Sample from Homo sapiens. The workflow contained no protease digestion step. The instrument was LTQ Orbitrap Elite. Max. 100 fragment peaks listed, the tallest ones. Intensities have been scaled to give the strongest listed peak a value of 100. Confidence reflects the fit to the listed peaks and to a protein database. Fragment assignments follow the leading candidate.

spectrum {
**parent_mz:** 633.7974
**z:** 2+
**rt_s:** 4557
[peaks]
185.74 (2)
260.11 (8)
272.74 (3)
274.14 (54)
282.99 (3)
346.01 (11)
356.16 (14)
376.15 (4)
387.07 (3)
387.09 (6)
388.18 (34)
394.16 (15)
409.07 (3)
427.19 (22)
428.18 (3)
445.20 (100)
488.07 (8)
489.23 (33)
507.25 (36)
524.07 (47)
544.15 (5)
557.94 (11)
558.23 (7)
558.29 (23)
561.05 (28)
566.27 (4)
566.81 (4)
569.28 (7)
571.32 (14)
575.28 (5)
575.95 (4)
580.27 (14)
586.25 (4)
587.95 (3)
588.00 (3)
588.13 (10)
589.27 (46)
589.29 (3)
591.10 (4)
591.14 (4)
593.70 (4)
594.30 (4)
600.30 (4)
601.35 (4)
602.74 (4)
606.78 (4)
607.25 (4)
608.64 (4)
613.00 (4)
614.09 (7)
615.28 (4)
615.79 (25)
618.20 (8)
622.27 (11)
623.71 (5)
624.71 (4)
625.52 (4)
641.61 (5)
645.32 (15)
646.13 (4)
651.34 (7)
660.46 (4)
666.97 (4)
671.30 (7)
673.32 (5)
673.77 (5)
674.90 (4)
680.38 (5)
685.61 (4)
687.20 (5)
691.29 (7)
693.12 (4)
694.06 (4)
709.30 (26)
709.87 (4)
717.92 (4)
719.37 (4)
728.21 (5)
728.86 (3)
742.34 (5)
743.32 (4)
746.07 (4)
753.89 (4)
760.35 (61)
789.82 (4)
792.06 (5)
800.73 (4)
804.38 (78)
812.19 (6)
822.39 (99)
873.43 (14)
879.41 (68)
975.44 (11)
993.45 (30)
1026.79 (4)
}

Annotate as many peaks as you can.
274.14: y3 +PSA
388.18: y4 +N
445.20: y5 +G
558.29: y6 +L
645.32: y7 +S
760.35: y8 +D
873.43: y9 +L
394.16: b3 +(ac)-SYT
507.25: b4 +L
622.27: b5 +D
709.30: b6 +S
822.39: b7 +L
879.41: b8 +G
993.45: b9 +N
427.19: y5-H2O
428.18: y5-NH3
742.34: y8-H2O
743.32: y8-NH3
376.15: b3-H2O
489.23: b4-H2O
691.29: b6-H2O
804.38: b7-H2O
975.44: b9-H2O
356.16: internal GNPS

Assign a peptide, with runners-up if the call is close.
#1 (ac)-SYTLDSLGNPSA [0.99]

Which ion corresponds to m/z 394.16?
The m/z 394.16 peak is b3, meaning the first 3 residues (SYT), charge 1+.